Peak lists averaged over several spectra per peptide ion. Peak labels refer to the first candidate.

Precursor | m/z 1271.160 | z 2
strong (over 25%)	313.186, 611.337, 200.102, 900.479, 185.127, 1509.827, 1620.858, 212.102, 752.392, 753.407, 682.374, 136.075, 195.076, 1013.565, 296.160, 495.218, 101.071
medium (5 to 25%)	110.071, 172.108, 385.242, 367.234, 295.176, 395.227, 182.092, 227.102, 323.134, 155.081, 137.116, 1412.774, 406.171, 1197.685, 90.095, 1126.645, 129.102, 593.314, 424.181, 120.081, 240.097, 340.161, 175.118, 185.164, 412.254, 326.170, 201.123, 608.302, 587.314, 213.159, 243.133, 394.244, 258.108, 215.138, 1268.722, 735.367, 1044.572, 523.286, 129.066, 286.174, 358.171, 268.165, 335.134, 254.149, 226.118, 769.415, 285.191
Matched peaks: {"200.102": "b2", "313.186": "b3", "412.254": "b4", "182.092": "b2-18", "295.176": "b3-18", "296.160": "b3-17", "394.244": "b4-18", "395.227": "b4-17", "523.286": "b5-18", "101.071": "a1", "172.108": "a2", "285.191": "a3", "326.170": "internal PEV", "120.081": "Imm-F"}
Best match: QALVEQM[+57.0215]QPGSAALIFAAPEVTR[+57.0215] (prob. 0.60)

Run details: Organism: Escherichia coli. The fragments were produced by HCD.